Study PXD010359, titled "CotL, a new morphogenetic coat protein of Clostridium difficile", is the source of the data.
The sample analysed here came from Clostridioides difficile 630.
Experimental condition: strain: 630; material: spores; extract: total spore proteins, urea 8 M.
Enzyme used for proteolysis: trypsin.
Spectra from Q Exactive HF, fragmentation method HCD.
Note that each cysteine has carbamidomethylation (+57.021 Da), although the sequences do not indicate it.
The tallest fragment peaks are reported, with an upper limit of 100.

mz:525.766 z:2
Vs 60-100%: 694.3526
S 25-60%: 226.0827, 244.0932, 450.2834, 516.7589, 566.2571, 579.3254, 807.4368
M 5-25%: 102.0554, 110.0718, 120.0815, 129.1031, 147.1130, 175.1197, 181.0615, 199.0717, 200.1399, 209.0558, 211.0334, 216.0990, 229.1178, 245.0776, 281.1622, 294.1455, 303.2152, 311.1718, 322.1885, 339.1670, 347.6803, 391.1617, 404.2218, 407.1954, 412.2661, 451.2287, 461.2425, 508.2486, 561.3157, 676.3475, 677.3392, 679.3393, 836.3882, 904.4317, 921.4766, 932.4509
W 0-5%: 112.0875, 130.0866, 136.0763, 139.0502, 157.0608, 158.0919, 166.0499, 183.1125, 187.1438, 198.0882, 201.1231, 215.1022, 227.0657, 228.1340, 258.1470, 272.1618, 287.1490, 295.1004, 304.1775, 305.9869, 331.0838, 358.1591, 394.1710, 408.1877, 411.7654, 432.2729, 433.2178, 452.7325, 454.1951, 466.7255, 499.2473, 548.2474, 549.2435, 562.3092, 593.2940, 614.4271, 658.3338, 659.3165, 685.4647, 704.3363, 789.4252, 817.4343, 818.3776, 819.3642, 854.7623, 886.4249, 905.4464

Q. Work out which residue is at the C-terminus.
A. K (lysine).

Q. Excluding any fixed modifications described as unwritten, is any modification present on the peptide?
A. No reportable modification.

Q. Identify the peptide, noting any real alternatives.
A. ENLDEFRK (99%)

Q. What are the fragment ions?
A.
- y1, 147.1130
- y2, 303.2152
- y3, 450.2834
- y4, 579.3254
- y5, 694.3526
- y5^2, 347.6803
- y6, 807.4368
- y6^2, 404.2218
- y7, 921.4766
- y7^2, 461.2425
- b2, 244.0932
- y1-H2O, 129.1031
- y1-NH3, 130.0866
- y3-H2O, 432.2729
- y4-H2O, 561.3157
- y4-H2O^2, 281.1622
- y5-H2O, 676.3475
- y6-H2O, 789.4252
- y7-NH3^2, 452.7325
- b2-H2O, 226.0827
- b2-NH3, 227.0657
- b3-H2O, 339.1670
- b4-H2O, 454.1951
- a1, 102.0554
- a2, 216.0990
- precursor-H2O^2, 516.7589
- internal-NL-CO, 200.1399
- internal-LD-CO, 201.1231
- internal-NL, 228.1340
- internal-LD, 229.1178
- internal-DE, 245.0776
- internal-FR, 304.1775
- internal-LDE, 358.1591
- internal-EFR, 433.2178
- internal-DEFR, 548.2474
- R-NH3 immonium, 112.0875
- F immonium, 120.0815

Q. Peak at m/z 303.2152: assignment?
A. The ion observed at m/z 303.2152 is y2. It represents the last 2 residues (RK), charge 1+.